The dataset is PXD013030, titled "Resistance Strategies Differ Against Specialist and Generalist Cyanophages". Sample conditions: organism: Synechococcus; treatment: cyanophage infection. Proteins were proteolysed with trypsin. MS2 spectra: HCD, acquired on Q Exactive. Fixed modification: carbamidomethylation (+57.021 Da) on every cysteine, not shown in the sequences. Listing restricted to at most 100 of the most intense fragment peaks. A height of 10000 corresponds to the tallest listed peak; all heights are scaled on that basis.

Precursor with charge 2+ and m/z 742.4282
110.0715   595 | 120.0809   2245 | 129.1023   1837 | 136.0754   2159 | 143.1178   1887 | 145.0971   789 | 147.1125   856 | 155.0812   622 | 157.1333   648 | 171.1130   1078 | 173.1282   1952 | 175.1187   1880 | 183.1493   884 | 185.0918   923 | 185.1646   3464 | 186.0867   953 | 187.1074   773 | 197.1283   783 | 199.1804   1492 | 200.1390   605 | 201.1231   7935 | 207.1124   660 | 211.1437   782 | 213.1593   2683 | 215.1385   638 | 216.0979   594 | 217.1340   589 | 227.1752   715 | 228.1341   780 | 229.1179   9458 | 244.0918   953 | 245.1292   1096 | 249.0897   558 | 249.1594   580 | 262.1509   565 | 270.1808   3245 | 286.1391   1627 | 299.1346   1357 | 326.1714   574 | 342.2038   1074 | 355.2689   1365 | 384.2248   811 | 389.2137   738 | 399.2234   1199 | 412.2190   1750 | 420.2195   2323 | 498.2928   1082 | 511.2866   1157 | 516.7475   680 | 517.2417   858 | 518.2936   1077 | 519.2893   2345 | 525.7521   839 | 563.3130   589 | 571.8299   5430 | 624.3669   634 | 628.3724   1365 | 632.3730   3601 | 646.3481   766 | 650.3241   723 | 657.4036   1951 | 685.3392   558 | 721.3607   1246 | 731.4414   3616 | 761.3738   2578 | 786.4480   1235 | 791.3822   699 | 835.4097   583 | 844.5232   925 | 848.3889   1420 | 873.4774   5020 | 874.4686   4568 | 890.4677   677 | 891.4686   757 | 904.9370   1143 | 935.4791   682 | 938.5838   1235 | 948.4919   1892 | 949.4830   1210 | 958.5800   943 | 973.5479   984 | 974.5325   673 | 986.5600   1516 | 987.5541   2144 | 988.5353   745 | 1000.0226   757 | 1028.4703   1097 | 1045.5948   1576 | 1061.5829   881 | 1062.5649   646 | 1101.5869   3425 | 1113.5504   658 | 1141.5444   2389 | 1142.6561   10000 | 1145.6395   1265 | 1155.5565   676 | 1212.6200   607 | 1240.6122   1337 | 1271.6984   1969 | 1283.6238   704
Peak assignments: y1 +R = 175.1187; y7 = 657.4036; y8 +E = 786.4480; y9 +S = 873.4774; y10 +I = 986.5600; y11 +D = 1101.5869; y13 +GI = 1271.6984; b2 +VL = 213.1593; b3 +G = 270.1808; b5 +ID = 498.2928; a2 = 185.1646
Ranked matches:
1. VLGIDISEGALAVAR (very high)
Modified residues: none
Molecular formula: C65H114N18O21
Precursor error: +0.8 ppm
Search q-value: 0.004
Neutral mass: 1482.842 Da
Peptide ends: one end was not made by the enzyme
Order not shown by the fragments: V1-L2, G9-A14